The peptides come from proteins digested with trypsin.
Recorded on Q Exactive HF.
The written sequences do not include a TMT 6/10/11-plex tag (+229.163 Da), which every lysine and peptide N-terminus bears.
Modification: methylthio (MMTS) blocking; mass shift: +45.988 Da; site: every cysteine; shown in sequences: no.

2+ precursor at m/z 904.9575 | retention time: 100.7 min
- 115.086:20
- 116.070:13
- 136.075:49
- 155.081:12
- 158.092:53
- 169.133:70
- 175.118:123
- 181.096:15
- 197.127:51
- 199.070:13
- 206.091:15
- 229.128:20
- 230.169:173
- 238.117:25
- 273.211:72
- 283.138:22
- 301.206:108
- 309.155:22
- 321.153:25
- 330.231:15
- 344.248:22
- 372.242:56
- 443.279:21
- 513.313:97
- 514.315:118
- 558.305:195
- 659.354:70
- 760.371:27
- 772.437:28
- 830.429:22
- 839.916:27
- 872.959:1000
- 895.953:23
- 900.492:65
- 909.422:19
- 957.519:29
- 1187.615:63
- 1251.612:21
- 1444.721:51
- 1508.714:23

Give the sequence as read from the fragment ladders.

Given a precursor m/z of 904.9575 and a charge of 2+, the neutral mass equals 1807.900 Da.

y ions in order from the C-terminus, measured from water plus a proton (19.018):
y1 175.118: +156.100 = R
y ion 909.422: +734.304 = an open gap
y ion 1251.612: +342.190 = maybe R + W; order not shown
y ion 1508.714: +257.102 = maybe A + W, or E + Q; order not shown
Gap between the last y ion and the whole peptide (MH+): 300.19 = A with the terminal +229.16

Starting from a proton (1.007), the b series reads from the N-terminus:
b1 301.206: +300.199 = A with the terminal +229.16
b2 372.242: +71.036 = A
b3 443.279: +71.037 = A
b4 558.305: +115.026 = D
b5 659.354: +101.049 = T
b6 772.437: +113.083 = L/I
b7 900.492: +128.055 = Q
b8 957.519: +57.027 = G

From b 957.519, y 175.118 and the neutral mass: 677.28 = an open gap

From these steps alone: AAADTLQG<gap 677.28>R. L = Leu or Ile.

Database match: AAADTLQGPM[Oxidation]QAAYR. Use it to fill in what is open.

- PM[Oxidation]QAAY: calculated 677.284, observed 677.28
The peptide's calculated mass is 1807.909 Da.

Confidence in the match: secure, 99%
Fragment ions: 136.08 imm Y; 158.09 y1-NH3; 175.12 y1; 230.17 intact tag; 273.21 a1; 283.14 int. QGP; 301.21 b1; 321.15 y2-NH3; 344.25 a2; 372.24 b2; 443.28 b3; 558.31 b4; 659.35 b5; 772.44 b6; 872.96 precursor-CH4SO++; 895.95 precursor-H2O++; 900.49 b7; 909.42 y8; 957.52 b8; 1187.62 y11-CH4SO; 1251.61 y11; 1508.71 y14